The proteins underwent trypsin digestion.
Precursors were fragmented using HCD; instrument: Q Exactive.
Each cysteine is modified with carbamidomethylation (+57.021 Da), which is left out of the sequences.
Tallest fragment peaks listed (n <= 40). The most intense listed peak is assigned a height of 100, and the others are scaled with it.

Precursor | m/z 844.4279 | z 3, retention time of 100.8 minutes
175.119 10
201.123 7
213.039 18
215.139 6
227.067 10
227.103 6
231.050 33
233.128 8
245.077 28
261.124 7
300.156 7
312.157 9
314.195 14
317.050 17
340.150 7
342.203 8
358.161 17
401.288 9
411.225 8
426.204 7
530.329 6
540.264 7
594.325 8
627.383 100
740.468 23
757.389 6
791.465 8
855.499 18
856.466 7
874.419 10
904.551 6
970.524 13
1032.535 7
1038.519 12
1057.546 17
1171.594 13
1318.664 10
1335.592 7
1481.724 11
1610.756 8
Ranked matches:
1. EDIVTIIHEYFNSDDIPELIR (confidence 99%)
Mods: none | Bonds covered: 15 of 20 | Observed mass: 2530.262 Da | Stretches of unproven order: E1-D2, V4-I7
Fragment annotation:
175.119 10 y1
201.123 7 internal VT
213.039 18 none
215.139 6 internal TI
227.067 10 b2-H2O
227.103 6 internal PE
231.050 33 none
233.128 8 none
245.077 28 b2
261.124 7 none
300.156 7 none
312.157 9 none
314.195 14 y5(2+)
317.050 17 none
340.150 7 b3-H2O
342.203 8 none
358.161 17 b3
401.288 9 y3
411.225 8 none
426.204 7 none
530.329 6 y4
540.264 7 b5-H2O
594.325 8 none
627.383 100 y5
740.468 23 y6
757.389 6 none
791.465 8 none
855.499 18 y7
856.466 7 none
874.419 10 y14(2+)
904.551 6 none
970.524 13 y8
1032.535 7 b9-H2O
1038.519 12 none
1057.546 17 y9
1171.594 13 y10
1318.664 10 y11
1335.592 7 none
1481.724 11 y12
1610.756 8 y13